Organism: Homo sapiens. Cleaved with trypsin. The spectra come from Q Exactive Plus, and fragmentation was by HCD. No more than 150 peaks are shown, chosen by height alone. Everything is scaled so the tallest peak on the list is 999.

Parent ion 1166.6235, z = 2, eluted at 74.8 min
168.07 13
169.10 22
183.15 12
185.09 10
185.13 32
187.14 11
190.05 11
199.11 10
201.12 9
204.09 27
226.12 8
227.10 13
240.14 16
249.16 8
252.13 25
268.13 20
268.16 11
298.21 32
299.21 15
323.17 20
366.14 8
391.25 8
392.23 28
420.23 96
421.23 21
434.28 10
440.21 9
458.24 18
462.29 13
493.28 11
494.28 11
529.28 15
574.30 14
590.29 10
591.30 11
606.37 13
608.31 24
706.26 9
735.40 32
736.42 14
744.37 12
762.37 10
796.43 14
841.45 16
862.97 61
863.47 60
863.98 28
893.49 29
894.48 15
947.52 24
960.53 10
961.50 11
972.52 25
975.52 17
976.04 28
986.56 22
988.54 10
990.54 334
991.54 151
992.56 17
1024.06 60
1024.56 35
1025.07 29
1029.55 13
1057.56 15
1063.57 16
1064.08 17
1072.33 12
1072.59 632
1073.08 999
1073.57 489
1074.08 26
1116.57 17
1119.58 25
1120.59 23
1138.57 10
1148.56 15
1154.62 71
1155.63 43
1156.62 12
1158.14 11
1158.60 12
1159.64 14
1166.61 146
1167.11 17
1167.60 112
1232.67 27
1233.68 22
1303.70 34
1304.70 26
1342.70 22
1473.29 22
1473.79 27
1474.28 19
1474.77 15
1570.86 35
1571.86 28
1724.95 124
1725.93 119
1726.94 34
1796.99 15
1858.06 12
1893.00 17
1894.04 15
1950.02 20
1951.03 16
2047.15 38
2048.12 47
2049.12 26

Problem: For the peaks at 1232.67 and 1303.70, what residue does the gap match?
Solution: A residue mass of 71.04, that of alanine (A), matches the observed gap of 71.03.

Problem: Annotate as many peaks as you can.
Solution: 185.13 y1, 458.24 y3, 529.28 y4, 796.43 y7, 893.49 y8, 990.54 y9, 1119.58 y10, 1232.67 y11, 1303.70 y12, 1570.86 y15, 1724.95 y17, 862.97 y17(2+), 1893.00 y19, 975.52 y20(2+), 1024.06 y21(2+), 1072.59 y22(2+), 440.21 b5, 608.31 b7, 762.37 b9, 1029.55 b12, 1342.70 b15, 972.52 y9-18, 1063.57 y22-18(2+), 268.13 b3-18, 590.29 b7-18, 744.37 b9-18, 169.10 int PA, 185.09 int SP, 199.11 int EP-28, 227.10 int EP, 252.13 int PPG, 268.16 int PGL, 298.21 int LAL, 323.17 int PGPA, 420.23 int PPGPA, 493.28 int PGPGLA, 299.21 int LAL+i, 421.23 int PPGPA+i, 863.47 y17(2+)+i, 894.48 y8+i, 991.54 y9+i, 1024.56 y21(2+)+i, 1025.07 y21(2+)+2i, 1064.08 y22-18(2+)+i, 1073.08 y22(2+)+i, 1120.59 y10+i, 1233.68 y11+i, 1304.70 y12+i, 1571.86 y15+i

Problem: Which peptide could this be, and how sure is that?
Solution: {"TSPPGPAPGPGLALEPPPGLASWR(+10)": "99%"}

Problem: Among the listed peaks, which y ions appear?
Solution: y1, y3, y4, y7, y8, y9, y10, y11, y12, y15, y17, y19, y20, y21 and y22.

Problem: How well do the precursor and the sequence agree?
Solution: The calculated m/z equals 1166.6198; accordingly, the error equals +3.2 ppm.

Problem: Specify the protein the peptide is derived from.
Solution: Acyl-coenzyme A diphosphatase NUDT19 (NUDT19, A8MXV4), residues 145 to 168.